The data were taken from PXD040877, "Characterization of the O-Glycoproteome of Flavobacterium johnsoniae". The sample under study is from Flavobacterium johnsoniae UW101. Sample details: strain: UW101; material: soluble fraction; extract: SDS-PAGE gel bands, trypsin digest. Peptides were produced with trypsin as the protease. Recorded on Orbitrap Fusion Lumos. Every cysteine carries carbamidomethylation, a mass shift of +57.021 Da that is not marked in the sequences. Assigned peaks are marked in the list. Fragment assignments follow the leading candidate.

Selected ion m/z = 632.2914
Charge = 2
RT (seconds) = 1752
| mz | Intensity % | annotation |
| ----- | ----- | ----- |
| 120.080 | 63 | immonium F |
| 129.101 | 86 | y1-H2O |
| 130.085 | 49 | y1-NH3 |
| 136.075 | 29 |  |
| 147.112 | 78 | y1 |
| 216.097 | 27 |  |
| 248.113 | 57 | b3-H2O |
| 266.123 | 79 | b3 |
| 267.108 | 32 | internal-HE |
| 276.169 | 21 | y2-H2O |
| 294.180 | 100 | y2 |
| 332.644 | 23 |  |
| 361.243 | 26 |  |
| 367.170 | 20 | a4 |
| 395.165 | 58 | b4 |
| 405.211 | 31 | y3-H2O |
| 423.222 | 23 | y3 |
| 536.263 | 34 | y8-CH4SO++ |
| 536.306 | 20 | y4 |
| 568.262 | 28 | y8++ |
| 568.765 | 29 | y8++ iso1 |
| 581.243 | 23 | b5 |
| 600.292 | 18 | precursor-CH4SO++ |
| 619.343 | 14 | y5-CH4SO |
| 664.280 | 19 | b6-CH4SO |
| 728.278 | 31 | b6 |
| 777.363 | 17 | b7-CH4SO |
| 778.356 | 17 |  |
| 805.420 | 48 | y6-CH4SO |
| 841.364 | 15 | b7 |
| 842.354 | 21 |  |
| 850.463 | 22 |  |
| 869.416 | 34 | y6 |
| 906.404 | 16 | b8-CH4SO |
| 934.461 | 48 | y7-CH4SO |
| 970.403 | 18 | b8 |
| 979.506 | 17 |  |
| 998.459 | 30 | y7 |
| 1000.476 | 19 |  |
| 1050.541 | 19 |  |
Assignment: GAHEWM(+15.99)IEFK [99%]
PTMs: oxidation on M6 | Elemental formula: C58H82N14O16S | Calculated mass: 1262.5754 Da | Backbone bonds with an ion: 8 of 9 | Species: Flavobacterium johnsoniae | Measured neutral mass: 1262.568 Da | Order taken from the database: G1-A2